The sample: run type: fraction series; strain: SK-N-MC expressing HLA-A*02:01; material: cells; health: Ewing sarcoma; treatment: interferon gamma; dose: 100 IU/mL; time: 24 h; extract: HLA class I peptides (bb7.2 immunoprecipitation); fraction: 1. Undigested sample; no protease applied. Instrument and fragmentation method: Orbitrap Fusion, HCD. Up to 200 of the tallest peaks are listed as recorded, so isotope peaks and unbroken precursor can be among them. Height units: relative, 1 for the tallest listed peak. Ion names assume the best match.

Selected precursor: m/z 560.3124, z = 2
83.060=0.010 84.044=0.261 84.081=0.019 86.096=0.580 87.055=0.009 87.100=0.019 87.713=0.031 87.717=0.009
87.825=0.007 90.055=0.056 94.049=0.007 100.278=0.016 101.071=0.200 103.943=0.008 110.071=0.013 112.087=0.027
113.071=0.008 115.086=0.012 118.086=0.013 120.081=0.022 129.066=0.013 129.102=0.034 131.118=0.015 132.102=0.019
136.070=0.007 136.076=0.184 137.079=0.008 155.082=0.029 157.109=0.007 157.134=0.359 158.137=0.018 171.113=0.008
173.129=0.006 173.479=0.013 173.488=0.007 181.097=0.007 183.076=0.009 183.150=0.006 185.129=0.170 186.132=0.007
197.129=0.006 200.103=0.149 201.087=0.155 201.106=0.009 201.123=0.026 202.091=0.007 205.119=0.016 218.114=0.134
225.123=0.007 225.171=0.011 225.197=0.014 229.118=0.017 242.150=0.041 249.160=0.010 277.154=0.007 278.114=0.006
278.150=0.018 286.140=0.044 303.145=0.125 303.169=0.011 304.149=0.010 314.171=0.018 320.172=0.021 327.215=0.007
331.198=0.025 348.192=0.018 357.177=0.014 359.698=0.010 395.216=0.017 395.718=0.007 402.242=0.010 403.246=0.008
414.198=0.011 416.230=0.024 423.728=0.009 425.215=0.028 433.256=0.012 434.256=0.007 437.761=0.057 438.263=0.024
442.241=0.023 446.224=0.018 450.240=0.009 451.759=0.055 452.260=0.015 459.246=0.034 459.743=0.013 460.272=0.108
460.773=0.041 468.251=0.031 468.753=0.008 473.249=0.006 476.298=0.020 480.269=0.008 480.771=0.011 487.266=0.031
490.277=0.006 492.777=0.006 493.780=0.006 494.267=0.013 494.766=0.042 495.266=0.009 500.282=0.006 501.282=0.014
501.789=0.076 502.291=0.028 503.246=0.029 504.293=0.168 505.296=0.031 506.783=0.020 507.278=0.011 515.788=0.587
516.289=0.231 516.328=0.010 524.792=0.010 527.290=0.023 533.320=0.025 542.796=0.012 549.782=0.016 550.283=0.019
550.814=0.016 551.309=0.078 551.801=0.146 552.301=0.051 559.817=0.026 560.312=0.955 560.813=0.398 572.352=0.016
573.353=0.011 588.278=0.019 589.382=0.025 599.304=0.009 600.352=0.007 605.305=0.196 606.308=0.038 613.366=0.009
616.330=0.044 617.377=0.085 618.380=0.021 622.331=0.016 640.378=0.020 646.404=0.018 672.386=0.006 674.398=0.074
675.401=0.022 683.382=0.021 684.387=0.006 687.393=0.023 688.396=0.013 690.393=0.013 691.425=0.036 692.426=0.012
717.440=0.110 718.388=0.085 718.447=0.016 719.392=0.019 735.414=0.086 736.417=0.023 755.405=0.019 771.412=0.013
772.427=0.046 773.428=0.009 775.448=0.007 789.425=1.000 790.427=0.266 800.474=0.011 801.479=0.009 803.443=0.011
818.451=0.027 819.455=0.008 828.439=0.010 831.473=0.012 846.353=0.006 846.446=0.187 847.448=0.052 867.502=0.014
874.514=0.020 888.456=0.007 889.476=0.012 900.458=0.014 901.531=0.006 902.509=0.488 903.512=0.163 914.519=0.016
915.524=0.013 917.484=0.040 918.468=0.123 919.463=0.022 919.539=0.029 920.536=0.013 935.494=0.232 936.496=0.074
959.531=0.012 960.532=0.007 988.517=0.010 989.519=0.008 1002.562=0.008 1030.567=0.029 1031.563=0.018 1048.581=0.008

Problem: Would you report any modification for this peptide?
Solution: Nope.

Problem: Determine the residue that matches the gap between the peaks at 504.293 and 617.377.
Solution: That is a gap of 113.084, so it matches leucine or isoleucine (L/I) (residue mass 113.084).

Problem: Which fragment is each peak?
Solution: y1 = 90.055, y2 = 218.114, y3 = 331.198, y4 = 446.224, y5 = 503.246, y6 = 616.330, y7 = 772.427, y8 = 935.494, y8^2+ = 468.251, y9 = 1048.581, y9^2+ = 524.792, b2 = 185.129, b3 = 348.192, b4 = 504.293, b5 = 617.377, b6 = 674.398, b7 = 789.425, b7^2+ = 395.216, b8 = 902.509, b8^2+ = 451.759, b9 = 1030.567, b9^2+ = 515.788, y2-H2O = 200.103, y2-NH3 = 201.087, y3-NH3 = 314.171, y6-NH3 = 599.304, y7-NH3 = 755.405, y8-H2O = 917.484, y8-NH3 = 918.468, y8-H2O^2+ = 459.246, b4-NH3 = 487.266, b5-NH3 = 600.352, b7-H2O = 771.412, b9-H2O^2+ = 506.783, b9-NH3^2+ = 507.278, a2 = 157.134, a4 = 476.298, a5 = 589.382, a6 = 646.404, a8 = 874.514, precursor-H2O^2+ = 551.309, precursor-NH3^2+ = 551.801, precursor^2+ = 560.312, internal-IG = 171.113, internal-DL-CO = 201.123, internal-DL = 229.118, internal-LQ = 242.150, internal-LY-CO = 249.160, internal-LY = 277.154, internal-IGD = 286.140, internal-YR = 320.172, internal-RIG = 327.215, internal-DLQ = 357.177, internal-GDLQ = 414.198, internal-LYR = 433.256, internal-RIGD = 442.241, internal-YRIG = 490.277, imm. Q-NH3 = 84.044, imm. L/I = 86.096, imm. Q = 101.071, imm. R-NH3 = 112.087, imm. Y = 136.076, imm. L/I M+1 = 87.100, imm. Y M+1 = 137.079, a2 M+1 = 158.137, b2 M+1 = 186.132, y2-H2O M+1 = 201.106, y2-NH3 M+1 = 202.091, b7^2+ M+1 = 395.718, internal-LYR M+1 = 434.256, b8^2+ M+1 = 452.260, y8^2+ M+1 = 468.753, b4 M+1 = 505.296, b9^2+ M+1 = 516.289, precursor-NH3^2+ M+1 = 552.301, precursor^2+ M+1 = 560.813, b5 M+1 = 618.380, b6 M+1 = 675.401, y7 M+1 = 773.428, b7 M+1 = 790.427, b8 M+1 = 903.512, y8 M+1 = 936.496, b9 M+1 = 1031.563

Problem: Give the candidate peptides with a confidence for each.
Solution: ALYRIGDLQA - 99%

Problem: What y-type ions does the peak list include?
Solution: y1, y2, y3, y4, y5, y6, y7, y8 and y9.

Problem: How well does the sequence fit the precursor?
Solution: Against the calculated m/z of 560.3115, the error is +1.6 ppm.